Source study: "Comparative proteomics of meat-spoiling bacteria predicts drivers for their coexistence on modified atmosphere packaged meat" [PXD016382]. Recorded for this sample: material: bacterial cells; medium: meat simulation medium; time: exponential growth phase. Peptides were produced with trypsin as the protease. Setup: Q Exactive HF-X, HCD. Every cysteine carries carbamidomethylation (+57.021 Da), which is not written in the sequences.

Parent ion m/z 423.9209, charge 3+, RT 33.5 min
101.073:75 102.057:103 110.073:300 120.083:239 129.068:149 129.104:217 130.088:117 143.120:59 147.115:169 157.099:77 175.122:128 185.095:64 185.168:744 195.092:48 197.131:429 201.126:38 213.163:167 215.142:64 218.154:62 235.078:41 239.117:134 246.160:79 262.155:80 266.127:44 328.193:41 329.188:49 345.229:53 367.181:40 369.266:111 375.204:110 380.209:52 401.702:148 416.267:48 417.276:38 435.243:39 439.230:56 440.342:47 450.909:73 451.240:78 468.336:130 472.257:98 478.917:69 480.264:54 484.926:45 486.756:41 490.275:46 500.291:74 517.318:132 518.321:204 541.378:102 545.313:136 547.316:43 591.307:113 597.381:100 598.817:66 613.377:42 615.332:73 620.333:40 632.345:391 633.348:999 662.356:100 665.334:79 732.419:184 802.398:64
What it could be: {"RIVVEQGIEAR": 0.90}
Modifications: none
Calculated monoisotopic mass: 1268.7201 Da
Precursor mass error: +16.3 ppm
Backbone bonds with an ion: 7 of 10
Neutral mass: 1268.741 Da
Assignments: y5+ = 545.313 | b4+ = 468.336 | y1+ = 175.122 | b3+ = 369.266 | y3+ = 375.204 | imm E = 102.057 | b5+ = 597.381 | y2+ = 246.160 | imm Q = 101.073 | a4+ = 440.342